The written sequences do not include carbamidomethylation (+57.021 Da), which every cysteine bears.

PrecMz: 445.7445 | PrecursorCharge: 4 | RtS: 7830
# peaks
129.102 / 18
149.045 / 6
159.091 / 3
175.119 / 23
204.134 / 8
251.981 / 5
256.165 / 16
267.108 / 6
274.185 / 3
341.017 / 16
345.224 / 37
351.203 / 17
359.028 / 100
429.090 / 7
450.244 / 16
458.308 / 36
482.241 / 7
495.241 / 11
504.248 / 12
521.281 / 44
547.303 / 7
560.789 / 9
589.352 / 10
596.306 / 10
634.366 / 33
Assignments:
175.119	y1
267.108	b2
274.185	y2
345.224	y3
458.308	y4
495.241	b9-H2O++
504.248	b9++
560.789	b10++
589.352	y5
596.306	b11++
Sequence: EHTVRPGETLAMLAVR
Confidence in the match: medium
Other contenders: EHTVRPGETLAMIAVR [very low]
Measured neutral mass: 1778.949 Da

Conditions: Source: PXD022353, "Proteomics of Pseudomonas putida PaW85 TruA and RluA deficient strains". Source organism: Pseudomonas putida KT2440. Sample details: strain: PaW85 (KT2440 isogenic); material: whole cells; genotype: wild type; medium: M9 glucose + casamino acids; time: mid-log phase. The digestion used trypsin. The data come from LTQ Orbitrap XL.